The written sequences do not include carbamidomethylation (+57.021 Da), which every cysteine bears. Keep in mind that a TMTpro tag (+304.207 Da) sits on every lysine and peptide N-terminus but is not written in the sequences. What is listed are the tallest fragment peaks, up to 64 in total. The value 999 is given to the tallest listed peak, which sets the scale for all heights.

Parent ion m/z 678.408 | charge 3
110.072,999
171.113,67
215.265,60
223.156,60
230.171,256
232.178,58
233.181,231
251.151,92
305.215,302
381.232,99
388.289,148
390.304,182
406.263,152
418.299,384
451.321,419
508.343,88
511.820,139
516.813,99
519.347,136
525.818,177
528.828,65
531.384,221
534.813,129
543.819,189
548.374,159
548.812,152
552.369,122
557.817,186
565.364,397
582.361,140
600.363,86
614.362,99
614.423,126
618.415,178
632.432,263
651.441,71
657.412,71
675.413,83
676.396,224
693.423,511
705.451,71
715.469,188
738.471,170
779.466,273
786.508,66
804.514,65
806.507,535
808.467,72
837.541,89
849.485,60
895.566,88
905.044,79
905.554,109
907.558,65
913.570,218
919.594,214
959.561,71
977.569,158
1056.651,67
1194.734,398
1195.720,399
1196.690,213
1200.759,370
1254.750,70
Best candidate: IITM(ox)PTHLIQNK
Confidence: high, 99%
Modified residues: oxidation on M4
Calculated monoisotopic mass: 2032.2000 Da
Explained intensity: 57%
Cleavages seen: 10 of 11
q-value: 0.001
From protein: Elongator complex protein 4 (ELP4, Q96EB1)
Species: Homo sapiens
Identified fragments:
- 110.07: H immonium
- 223.16: int HL-CO
- 251.15: int HL
- 305.22: cleaved tag
- 390.30: a1
- 418.30: b1
- 451.32: y1
- 528.83: y6^2
- 531.38: b2
- 548.81: b7-H2O^2
- 557.82: b7^2
- 565.36: y2
- 614.36: b8^2
- 614.42: b3-H2O
- 632.43: b3
- 675.41: y3-H2O
- 676.40: y3-NH3
- 693.42: y3
- 715.47: b4-CH4SO
- 779.47: b4
- 806.51: y4
- 808.47: y11^2
- 913.57: b6-CH4SO
- 919.59: y5
- 959.56: b6-H2O
- 977.57: b6
- 1056.65: y6
- 1254.75: y8

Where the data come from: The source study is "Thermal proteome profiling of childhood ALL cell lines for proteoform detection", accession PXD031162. The sample was prepared from Homo sapiens. Experimental condition: material: cells; health: childhood B cell precursor acute lymphoblastic leukemia; extract: soluble protein after heat treatment; fraction: 57. The peptides come from proteins digested with trypsin. Tandem mass spectra were obtained on Q Exactive HF by means of HCD fragmentation.